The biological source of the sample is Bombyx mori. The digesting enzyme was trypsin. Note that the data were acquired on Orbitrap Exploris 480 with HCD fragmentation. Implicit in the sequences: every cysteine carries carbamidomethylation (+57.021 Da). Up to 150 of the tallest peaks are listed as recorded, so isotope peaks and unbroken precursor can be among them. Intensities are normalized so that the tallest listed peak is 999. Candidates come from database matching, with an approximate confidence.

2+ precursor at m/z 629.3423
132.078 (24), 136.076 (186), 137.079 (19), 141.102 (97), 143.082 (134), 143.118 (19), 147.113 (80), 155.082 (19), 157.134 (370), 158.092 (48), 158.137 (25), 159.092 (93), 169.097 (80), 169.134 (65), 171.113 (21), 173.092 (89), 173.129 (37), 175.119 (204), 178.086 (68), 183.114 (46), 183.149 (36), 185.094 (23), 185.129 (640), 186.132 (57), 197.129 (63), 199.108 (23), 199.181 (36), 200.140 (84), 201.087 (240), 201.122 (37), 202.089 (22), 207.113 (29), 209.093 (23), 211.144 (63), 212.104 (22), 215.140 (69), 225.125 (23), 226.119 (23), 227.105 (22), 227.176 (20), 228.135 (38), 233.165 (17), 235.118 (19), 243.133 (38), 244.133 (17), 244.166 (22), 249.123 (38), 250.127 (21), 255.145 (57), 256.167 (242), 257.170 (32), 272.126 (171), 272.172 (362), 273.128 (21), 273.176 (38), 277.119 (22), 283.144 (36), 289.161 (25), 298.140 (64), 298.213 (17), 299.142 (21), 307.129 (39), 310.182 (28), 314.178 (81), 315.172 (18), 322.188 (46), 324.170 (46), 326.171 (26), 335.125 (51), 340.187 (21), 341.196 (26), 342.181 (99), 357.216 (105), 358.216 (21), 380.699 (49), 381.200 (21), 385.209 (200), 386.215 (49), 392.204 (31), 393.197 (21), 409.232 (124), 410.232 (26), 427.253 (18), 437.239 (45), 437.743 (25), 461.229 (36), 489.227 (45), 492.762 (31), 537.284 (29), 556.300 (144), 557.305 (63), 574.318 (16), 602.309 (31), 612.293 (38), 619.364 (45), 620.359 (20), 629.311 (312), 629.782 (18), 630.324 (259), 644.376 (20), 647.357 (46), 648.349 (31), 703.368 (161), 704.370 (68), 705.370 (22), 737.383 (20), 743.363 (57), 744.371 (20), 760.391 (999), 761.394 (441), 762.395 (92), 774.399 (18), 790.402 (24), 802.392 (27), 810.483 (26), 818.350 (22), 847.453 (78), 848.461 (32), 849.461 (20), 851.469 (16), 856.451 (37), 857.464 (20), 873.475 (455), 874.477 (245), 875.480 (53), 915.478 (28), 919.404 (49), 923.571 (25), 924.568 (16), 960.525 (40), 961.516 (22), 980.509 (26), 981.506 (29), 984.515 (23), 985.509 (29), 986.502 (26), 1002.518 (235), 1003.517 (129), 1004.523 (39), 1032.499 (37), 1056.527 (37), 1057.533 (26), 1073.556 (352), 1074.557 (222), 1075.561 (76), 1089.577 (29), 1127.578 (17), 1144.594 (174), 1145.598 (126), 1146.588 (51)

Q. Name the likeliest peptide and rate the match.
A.
  IAAEIGFFHPR (99%)

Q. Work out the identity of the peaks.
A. 175.119 is y_1 +R, 272.172 is y_2 +P, 409.232 is y_3 +H, 556.300 is y_4 +F, 703.368 is y_5 +F, 760.391 is y_6 +G, 380.699 is y_6^2+, 873.475 is y_7 +I, 437.239 is y_7^2+, 1002.518 is y_8 +E, 1073.556 is y_9 +A, 537.284 is y_9^2+, 1144.594 is y_10 +A, 185.129 is b_2 +IA, 256.167 is b_3 +A, 385.209 is b_4 +E, 158.092 is y_1-NH3, 255.145 is y_2-NH3, 392.204 is y_3-NH3, 743.363 is y_6-NH3, 856.451 is y_7-NH3, 984.515 is y_8-H2O, 492.762 is y_8-H2O^2+, 1056.527 is y_9-NH3, 157.134 is a_2, 357.216 is a_4, 143.082 is AA internal, 143.118 is IG-CO internal, 171.113 is IG internal, 173.092 is AE-CO internal, 201.087 is AE internal, 215.140 is EI-CO internal, 225.125 is EI-H2O internal, 235.118 is HP internal, 243.133 is EI internal, 272.126 is AAE internal, 489.227 is GFFH internal, 158.137 is a_2 M+1, 186.132 is b_2 M+1, 202.089 is AE internal M+1, 257.170 is b_3 M+1, 273.128 is AAE internal M+1, 273.176 is y_2 M+1, 358.216 is a_4 M+1, 381.200 is y_6^2+ M+1, 386.215 is b_4 M+1, 410.232 is y_3 M+1, 437.743 is y_7^2+ M+1, 557.305 is y_4 M+1, 704.370 is y_5 M+1, 705.370 is y_5 M+2, 744.371 is y_6-NH3 M+1, 761.394 is y_6 M+1, 762.395 is y_6 M+2, 874.477 is y_7 M+1, 875.480 is y_7 M+2, 1003.517 is y_8 M+1, 1004.523 is y_8 M+2, 1057.533 is y_9-NH3 M+1, 1074.557 is y_9 M+1, 1075.561 is y_9 M+2, 1145.598 is y_10 M+1

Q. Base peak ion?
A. Ion y_6 is the peak at m/z 760.391: the last 6 residues (GFFHPR), charge 1+.

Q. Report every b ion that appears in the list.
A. b2, b3 and b4.